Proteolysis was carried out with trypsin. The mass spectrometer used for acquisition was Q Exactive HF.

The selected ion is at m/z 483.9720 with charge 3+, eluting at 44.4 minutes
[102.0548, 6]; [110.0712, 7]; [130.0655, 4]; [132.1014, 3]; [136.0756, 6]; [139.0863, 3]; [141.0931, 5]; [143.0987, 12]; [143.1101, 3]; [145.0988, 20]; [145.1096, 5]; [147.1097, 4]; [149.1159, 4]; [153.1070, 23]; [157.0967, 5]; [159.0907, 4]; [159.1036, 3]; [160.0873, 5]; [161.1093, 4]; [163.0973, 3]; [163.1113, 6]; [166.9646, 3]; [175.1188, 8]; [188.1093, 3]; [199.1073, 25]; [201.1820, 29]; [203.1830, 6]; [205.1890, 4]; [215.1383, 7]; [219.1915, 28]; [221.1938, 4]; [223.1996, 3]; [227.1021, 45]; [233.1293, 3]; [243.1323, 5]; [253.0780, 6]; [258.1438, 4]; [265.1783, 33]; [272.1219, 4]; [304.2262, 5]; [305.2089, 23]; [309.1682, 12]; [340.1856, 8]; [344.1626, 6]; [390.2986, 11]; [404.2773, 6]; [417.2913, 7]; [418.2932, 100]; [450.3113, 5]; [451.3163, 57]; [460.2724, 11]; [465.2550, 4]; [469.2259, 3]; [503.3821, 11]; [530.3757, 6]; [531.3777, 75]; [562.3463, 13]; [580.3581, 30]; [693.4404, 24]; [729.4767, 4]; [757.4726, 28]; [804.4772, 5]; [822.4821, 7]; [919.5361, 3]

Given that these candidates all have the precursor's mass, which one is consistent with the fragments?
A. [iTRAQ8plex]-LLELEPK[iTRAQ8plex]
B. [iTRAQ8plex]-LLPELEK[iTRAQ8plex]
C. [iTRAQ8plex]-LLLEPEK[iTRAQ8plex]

The answer is B.

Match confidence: 95%
Explained peaks: b1 (418.2932) | b2 (531.3777) | y1 (451.3163) | int PE (227.1021) | y2 (580.3581) | b4 (757.4726) | int PE-CO (199.1073) | y3 (693.4404) | tag ion (305.2089) | y2-H2O (562.3463) | y5++ (460.2724) | a1 (390.2986) | a2 (503.3821) | int LPE (340.1856) | y4 (822.4821) | int EL-CO (215.1383) | imm(E) (102.0548) | y4-H2O (804.4772) | int EL (243.1323) | a4 (729.4767) | int PELE (469.2259) | y5 (919.5361)